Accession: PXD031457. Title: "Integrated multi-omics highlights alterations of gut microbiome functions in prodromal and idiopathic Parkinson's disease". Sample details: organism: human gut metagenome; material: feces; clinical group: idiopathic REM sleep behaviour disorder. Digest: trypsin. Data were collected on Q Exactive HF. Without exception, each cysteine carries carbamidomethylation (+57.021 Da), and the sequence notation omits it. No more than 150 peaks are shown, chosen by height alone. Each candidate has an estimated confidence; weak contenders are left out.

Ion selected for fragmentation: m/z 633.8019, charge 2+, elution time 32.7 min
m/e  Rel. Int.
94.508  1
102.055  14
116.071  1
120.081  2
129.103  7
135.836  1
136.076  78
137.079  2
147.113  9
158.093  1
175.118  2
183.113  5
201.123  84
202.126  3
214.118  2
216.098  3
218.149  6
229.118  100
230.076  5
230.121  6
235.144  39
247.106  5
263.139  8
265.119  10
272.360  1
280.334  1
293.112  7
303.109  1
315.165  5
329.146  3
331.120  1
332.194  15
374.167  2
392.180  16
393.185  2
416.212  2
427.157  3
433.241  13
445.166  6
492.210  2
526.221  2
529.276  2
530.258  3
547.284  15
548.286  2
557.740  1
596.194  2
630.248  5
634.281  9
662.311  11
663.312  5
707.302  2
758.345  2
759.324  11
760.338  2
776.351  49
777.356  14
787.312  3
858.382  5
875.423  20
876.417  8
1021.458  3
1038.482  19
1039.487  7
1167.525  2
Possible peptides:
  VEYVNDNTNAK	0.99
Molecular formula: C53H83N15O21
Calculated monoisotopic mass: 1265.5888 Da
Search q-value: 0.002
Observed mass: 1265.589 Da
Stretches of unproven order: none
Labelled peaks:
229.118,b2
201.123,a2
136.076,immonium Y
776.351,y7
235.144,int. YV-CO
875.423,y8
1038.482,y9
392.180,b3
332.194,y3
547.284,y5
777.356,y7+i
102.055,immonium E
433.241,y4
662.311,y6
759.324,y7-NH3
265.119,int. EY-CO
147.113,y1
263.139,int. YV
1039.487,y9+i
293.112,int. EY
129.103,y1-H2O
230.121,b2+i
218.149,y2
445.166,int. NDNT
230.076,int. ND
315.165,y3-NH3
663.312,y6+i
530.258,y5-NH3
202.126,a2+i
216.098,int. NT
329.146,int. VND
1021.458,y9-NH3
214.118,int. VN
137.079,immonium Y+i
758.345,y7-H2O
548.286,y5+i
492.210,int. YVND
374.167,b3-H2O
529.276,y5-H2O
393.185,b3+i
1167.525,y10
416.212,y4-NH3